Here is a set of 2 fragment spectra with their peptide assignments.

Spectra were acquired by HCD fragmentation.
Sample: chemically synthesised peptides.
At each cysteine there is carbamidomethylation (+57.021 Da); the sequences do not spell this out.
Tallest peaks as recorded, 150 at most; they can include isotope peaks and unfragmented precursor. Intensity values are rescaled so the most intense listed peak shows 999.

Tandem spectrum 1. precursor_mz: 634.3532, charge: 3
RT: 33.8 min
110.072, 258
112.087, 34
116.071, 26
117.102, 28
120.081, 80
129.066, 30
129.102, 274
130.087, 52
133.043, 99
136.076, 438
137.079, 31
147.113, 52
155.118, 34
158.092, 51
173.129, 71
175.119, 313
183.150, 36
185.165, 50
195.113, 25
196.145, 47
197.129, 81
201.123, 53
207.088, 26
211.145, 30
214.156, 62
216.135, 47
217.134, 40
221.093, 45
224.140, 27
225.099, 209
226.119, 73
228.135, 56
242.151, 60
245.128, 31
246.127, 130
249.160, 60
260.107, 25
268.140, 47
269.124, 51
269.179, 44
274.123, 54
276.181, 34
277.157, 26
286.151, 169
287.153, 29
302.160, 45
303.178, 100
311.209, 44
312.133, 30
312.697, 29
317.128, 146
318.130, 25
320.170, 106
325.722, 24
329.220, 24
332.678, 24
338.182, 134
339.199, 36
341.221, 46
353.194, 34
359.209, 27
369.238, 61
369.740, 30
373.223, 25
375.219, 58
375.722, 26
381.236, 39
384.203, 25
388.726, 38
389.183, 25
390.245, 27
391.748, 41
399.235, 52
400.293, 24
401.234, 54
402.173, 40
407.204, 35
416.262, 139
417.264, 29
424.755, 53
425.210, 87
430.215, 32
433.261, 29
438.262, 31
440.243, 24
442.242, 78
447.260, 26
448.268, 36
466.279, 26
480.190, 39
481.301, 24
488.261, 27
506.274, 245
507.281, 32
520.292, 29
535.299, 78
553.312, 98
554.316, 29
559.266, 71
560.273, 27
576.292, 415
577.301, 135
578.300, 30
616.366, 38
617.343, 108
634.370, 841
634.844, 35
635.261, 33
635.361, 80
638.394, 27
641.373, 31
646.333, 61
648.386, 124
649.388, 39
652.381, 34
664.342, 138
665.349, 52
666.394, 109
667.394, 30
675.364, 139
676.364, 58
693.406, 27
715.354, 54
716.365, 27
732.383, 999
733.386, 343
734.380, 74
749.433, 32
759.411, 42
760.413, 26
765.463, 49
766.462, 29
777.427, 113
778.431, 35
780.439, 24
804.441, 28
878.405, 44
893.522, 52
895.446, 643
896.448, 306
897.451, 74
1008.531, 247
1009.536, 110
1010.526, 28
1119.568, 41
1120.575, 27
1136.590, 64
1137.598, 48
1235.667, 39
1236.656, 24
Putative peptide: LSHSKLVQLYGVCIQR
Match probability: 99%
Competing matches: nothing close
Measured neutral mass: 1900.038 Da
Fragment ions:
mz,ion
175.119,y1
303.178,y2
416.262,y3
576.292,y4
675.364,y5
732.383,y6
895.446,y7
1008.531,y8
1136.590,y9
1235.667,y10
201.123,b2
338.182,b3
553.312,b5
277.157,b5^2
666.394,b6
765.463,b7
893.522,b8
447.260,b8^2
158.092,y1-NH3
286.151,y2-NH3
399.235,y3-NH3
559.266,y4-NH3
715.354,y6-NH3
1119.568,y9-NH3
320.170,b3-H2O
407.204,b4-H2O
535.299,b5-H2O
648.386,b6-H2O
438.262,b8-H2O^2
173.129,a2
207.088,int SH-H2O
214.156,int QL-CO
216.135,int SK
221.093,int YG
225.099,int SH
228.135,int VQ
242.151,int QL
246.127,int CI-CO
260.107,int VC
274.123,int CI
311.209,int SKL-H2O
312.133,int SHS
317.128,int GVC
329.220,int SKL
341.221,int LVQ
353.194,int HSK
430.215,int GVCI
466.279,int HSKL
480.190,int YGVC
110.072,imm H
112.087,imm R-NH3
133.043,imm C(cam)
136.076,imm Y
137.079,imm Y+i
287.153,y2-NH3+i
318.130,int GVC+i
417.264,y3+i
554.316,b5+i
560.273,y4-NH3+i
649.388,b6-H2O+i
667.394,b6+i
676.364,y5+i
733.386,y6+i
766.462,b7+i
896.448,y7+i
897.451,y7+2i
1009.536,y8+i
1120.575,y9-NH3+i
1137.598,y9+i

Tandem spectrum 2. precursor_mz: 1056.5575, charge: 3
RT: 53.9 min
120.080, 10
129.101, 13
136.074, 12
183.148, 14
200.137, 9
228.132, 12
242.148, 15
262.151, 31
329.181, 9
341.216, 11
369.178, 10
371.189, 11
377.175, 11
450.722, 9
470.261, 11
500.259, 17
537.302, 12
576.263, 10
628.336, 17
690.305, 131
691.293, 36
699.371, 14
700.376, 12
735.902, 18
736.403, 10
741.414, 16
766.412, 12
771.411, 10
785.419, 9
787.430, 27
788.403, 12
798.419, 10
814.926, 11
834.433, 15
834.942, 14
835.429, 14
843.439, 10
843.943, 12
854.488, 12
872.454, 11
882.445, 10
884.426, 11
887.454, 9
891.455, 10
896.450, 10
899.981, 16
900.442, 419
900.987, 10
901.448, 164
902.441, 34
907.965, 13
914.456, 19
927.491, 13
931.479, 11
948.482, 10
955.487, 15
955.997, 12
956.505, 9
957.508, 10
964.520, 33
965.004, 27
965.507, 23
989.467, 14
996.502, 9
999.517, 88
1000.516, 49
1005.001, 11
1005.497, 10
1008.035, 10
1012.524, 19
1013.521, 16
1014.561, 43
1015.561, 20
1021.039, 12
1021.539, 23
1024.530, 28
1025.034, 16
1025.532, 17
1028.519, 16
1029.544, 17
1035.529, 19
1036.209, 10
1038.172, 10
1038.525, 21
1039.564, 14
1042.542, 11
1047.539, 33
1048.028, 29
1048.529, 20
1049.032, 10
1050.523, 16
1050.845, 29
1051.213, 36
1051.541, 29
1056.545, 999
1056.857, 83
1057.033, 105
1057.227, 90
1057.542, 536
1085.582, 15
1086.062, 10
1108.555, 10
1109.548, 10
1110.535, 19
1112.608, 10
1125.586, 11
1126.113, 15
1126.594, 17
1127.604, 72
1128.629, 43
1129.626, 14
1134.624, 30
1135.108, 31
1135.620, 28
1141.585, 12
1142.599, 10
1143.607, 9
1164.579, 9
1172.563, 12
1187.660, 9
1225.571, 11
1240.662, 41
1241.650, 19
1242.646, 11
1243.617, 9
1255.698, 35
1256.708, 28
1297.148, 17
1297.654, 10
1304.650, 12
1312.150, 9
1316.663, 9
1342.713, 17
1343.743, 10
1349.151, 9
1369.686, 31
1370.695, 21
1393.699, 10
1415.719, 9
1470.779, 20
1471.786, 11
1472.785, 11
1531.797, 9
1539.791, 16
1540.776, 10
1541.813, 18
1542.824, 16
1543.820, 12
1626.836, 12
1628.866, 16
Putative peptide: LICRMINLLQSGAASGLELQVPLPSEDSR
Match probability: 99%
Competing matches: nothing close
Measured neutral mass: 3166.651 Da
Fragment ions:
mz,ion
262.151,y2
377.175,y3
690.305,y6
900.442,y8
450.722,y8^2
999.517,y9
500.259,y9^2
1240.662,y11
1369.686,y12
1539.791,y14
1626.836,y15
787.430,b6
1014.561,b8
1255.698,b10
1342.713,b11
1470.779,b13
735.902,b13^2
1541.813,b14
771.411,b14^2
1628.866,b15
814.926,b15^2
843.439,b16^2
899.981,b17^2
964.520,b18^2
1021.039,b19^2
1134.624,b21^2
882.445,y8-H2O
1110.535,y10-NH3
948.482,y19-NH3^2
1125.586,y22-NH3^2
1304.650,y25-NH3^2
834.433,b16-H2O^2
891.455,b17-NH3^2
955.487,b18-H2O^2
1012.524,b19-NH3^2
1126.113,b21-NH3^2
200.137,int IN-CO
228.132,int IN
242.148,int LQ
329.181,int LQS
341.216,int INL
371.189,int ELQ
470.261,int ELQV
736.403,b13^2+i
834.942,b16-H2O^2+i
843.943,b16^2+i
901.448,y8+i
955.997,b18-H2O^2+i
956.505,b18-H2O^2+2i
1000.516,y9+i
1015.561,b8+i
1021.539,b19^2+i
1256.708,b10+i
1370.695,y12+i
1471.786,b13+i
1472.785,b13+2i
1542.824,b14+i
1543.820,b14+2i